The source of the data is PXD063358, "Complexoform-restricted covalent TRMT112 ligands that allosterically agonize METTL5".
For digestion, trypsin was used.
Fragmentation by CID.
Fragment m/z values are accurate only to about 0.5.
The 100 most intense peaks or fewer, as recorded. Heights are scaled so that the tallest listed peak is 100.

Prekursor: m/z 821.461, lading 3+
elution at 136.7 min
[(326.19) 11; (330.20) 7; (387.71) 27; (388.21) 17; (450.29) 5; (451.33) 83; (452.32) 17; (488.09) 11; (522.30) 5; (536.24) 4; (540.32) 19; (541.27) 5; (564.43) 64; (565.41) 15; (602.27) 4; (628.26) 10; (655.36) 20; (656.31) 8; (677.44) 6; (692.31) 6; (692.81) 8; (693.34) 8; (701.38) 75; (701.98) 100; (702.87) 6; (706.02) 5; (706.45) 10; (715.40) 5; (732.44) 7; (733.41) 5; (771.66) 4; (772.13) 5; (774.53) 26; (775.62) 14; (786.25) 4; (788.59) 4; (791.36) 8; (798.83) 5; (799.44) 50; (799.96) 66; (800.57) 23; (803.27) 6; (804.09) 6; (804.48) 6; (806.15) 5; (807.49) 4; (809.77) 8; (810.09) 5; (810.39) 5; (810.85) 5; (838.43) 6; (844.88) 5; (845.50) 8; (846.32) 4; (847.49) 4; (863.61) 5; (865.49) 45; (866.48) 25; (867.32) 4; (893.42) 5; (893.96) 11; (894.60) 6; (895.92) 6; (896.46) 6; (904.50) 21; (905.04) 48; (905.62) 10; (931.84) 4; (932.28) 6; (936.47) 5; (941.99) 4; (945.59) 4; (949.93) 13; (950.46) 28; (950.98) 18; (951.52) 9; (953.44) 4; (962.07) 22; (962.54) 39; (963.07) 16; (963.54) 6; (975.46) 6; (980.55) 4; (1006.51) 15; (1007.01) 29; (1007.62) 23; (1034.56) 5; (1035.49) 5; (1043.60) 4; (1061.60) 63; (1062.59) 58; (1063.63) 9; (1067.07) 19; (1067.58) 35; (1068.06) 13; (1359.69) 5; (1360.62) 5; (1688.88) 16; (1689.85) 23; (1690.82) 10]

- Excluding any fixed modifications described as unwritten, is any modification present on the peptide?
  Yes - a TMTpro tag on K20.

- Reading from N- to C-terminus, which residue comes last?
  Lysine, K.

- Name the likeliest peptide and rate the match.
  SELPLDPLPVPTEEGNPLLK[TMTpro]
ID confidence: almost certain, 99%
Competing matches: nothing close

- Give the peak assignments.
  330.20: b3, 387.71: y4++, 451.33: y1, 452.32: y1 M+1, 540.32: b5, 541.27: b5 M+1, 564.43: y2, 565.41: y2 M+1, 655.36: b6, 656.31: b6 M+1, 677.44: y3, 701.38: y10++, 774.53: y4, 775.62: y4 M+1, 799.44: y12++, 844.88: b16++, 865.49: b8, 866.48: b8 M+1, 893.42: b17++, 904.50: y14++, 945.59: y6, 950.46: b18++, 962.07: y15++, 962.54: b9, 1007.01: b19++, 1043.60: b10-H2O, 1061.60: b10, 1067.58: y17++, 1688.88: b16

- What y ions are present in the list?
  y1, y2, y3, y4, y6, y10, y12, y14, y15 and y17.